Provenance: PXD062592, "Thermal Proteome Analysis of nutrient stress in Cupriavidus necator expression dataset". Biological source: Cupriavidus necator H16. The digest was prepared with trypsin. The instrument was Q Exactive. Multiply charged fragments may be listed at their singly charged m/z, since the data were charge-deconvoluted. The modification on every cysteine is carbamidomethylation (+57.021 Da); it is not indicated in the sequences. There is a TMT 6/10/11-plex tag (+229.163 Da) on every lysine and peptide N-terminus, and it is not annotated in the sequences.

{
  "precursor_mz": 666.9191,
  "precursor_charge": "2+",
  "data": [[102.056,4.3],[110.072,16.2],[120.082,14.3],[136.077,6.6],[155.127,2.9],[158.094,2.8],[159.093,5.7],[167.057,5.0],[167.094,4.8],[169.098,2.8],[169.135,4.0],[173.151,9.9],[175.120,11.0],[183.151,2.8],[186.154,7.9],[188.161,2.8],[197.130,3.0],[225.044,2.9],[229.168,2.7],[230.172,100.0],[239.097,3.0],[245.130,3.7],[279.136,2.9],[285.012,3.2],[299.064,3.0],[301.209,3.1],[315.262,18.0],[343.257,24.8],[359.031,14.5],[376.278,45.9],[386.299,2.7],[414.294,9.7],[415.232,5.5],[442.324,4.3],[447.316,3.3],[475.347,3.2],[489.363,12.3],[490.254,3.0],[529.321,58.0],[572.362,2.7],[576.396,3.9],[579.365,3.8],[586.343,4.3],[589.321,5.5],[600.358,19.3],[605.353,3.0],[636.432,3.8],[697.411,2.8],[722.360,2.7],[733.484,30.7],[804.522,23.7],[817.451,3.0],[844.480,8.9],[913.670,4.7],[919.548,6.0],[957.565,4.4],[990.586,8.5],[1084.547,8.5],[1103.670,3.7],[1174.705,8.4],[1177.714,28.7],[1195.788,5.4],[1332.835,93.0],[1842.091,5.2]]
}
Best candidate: LADAPFIK (secure, 99%)
Theoretical neutral mass: 1331.8219 Da | Precursor mass error: +1.3 ppm | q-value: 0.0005 | Protein match: ATP-dependent protease ATPase subunit HslU (hslU, Q0KF69) | Protein positions: 74-81 | Residues whose order the peaks leave open: none
Fragment matches:
Imm-F	120.082
internal AP	169.098
whole tag	230.172
internal PF	245.130
a1	315.262
b1	343.257
y1	376.278
a2	386.299
b2	414.294
y2	489.363
b3	529.321
a4	572.362
b4	600.358
y3	636.432
b5	697.411
y4	733.484
y5	804.522
b6	844.480
y6	919.548
b7	957.565
y7	990.586
parent	1332.835